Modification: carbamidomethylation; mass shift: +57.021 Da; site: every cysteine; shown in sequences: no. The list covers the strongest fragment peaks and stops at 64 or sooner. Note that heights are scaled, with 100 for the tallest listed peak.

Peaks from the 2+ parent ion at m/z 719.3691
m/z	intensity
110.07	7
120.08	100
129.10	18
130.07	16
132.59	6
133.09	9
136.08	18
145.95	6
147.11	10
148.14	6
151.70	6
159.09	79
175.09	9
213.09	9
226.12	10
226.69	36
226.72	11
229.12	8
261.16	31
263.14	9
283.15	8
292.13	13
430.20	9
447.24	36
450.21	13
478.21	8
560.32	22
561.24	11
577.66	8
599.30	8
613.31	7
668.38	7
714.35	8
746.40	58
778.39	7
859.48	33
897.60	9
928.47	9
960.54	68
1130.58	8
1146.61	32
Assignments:
y1+ +K 147.11
y2+ +N 261.16
y3+ +W 447.24
y4+ +L 560.32
y5+ +W 746.40
y6+ +I 859.48
y7+ +T 960.54
y8+ +W 1146.61
b3+ +SGF 292.13
b4+ +W 478.21
y1-H2O+ 129.10
y3-NH3+ 430.20
b5-H2O+ 561.24
a4+ 450.21
Imm-F 120.08
Imm-W 159.09
First choice: SGFWTIWLWNK
Chance of being right: 0.99
Modified residues: none
Theoretical neutral mass: 1436.7241 Da
Mass error: -0.3 ppm
Matched intensity: 69%
Backbone bonds with an ion: 8 of 10
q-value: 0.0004
Source protein: E3 ubiquitin-protein ligase TRIM21 (TRIM21, P19474)
Location: 375-385
Protein's organism: Homo sapiens
Residues whose order the peaks leave open: S1-F3

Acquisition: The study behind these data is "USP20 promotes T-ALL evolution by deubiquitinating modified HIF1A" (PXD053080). Species sampled: Homo sapiens. Conditions of this sample: material: cell lysate immunoprecipitate; genotype: USP20-Flag overexpression; treatment: control IgG pull-down. Cleaved with trypsin. Spectra were acquired on Orbitrap Exploris 480. Processing: isotope clusters collapsed and converted to charge 1; other peaks left as measured.